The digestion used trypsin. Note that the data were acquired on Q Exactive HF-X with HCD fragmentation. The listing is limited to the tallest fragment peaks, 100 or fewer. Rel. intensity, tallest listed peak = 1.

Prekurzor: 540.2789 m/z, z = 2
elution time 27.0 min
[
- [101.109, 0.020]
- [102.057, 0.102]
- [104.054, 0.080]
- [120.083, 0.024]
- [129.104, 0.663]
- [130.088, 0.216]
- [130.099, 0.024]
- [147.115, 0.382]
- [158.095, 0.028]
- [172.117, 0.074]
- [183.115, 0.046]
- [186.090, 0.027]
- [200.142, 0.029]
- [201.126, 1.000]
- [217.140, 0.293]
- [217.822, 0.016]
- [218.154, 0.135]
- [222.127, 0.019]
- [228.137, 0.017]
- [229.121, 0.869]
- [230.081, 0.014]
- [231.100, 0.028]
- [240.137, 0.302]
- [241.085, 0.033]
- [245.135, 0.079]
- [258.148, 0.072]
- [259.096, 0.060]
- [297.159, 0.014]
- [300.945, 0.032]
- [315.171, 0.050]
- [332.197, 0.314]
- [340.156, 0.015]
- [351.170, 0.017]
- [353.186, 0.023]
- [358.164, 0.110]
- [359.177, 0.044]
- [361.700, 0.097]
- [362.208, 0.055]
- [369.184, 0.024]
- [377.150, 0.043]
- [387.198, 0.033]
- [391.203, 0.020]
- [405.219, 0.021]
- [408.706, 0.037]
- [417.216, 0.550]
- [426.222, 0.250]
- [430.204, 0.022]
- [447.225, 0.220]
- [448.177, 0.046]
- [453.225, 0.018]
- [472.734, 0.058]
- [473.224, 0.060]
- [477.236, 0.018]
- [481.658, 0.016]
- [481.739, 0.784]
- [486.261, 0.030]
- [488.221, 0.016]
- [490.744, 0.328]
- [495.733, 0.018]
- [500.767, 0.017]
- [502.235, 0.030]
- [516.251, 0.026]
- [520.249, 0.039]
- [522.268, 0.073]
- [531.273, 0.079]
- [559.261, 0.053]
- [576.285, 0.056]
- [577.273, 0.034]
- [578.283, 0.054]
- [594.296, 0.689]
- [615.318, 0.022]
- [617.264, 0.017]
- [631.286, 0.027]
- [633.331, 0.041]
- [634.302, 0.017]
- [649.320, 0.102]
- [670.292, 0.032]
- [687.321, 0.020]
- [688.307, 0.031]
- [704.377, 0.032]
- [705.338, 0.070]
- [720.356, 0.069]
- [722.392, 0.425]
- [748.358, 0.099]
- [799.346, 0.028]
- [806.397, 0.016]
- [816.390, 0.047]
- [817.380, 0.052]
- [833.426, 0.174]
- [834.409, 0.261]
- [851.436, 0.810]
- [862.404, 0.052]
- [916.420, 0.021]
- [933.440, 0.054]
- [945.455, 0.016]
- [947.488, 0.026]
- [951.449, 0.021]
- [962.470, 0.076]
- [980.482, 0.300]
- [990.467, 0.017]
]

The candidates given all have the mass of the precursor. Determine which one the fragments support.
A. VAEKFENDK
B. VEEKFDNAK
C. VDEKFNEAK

Select B (VEEKFDNAK). How many b and y ions match? 4 for A, 18 for B and 6 for C.

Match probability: 0.99
Assignments: 201.126 = a2 | 229.121 = b2 | 851.436 = y7 | 481.739 = y8-H2O^2+ | 594.296 = y5 | 129.104 = y1-H2O | 417.216 = y7-H2O^2+ | 722.392 = y6 | 147.115 = y1 | 490.744 = y8^2+ | 332.197 = y3 | 240.137 = int. EK-H2O | 980.482 = y8 | 834.409 = y7-NH3 | 426.222 = y7^2+ | 447.225 = y4 | 130.088 = y1-NH3 | 833.426 = y7-H2O | 218.154 = y2 | 358.164 = b3 | 102.057 = imm(E) | 748.358 = b6 | 361.700 = y6^2+ | 531.273 = precursor-H2O^2+ | 962.470 = y8-H2O | 258.148 = int. EK | 259.096 = int. EE | 576.285 = y5-H2O | 933.440 = b8 | 862.404 = b7 | 315.171 = y3-NH3 | 377.150 = int. FDN | 633.331 = b5 | 520.249 = int. EKFD | 577.273 = y5-NH3 | 241.085 = int. EE-H2O | 704.377 = y6-H2O | 486.261 = b4 | 200.142 = y2-H2O | 231.100 = int. EE-CO | 158.095 = int. NA-CO | 186.090 = int. NA | 120.083 = imm(F) | 353.186 = y6-NH3^2+ | 615.318 = b5-H2O | 916.420 = b8-NH3 | 405.219 = int. EKF | 391.203 = int. KFD | 101.109 = imm(K) | 340.156 = b3-H2O | 230.081 = int. DN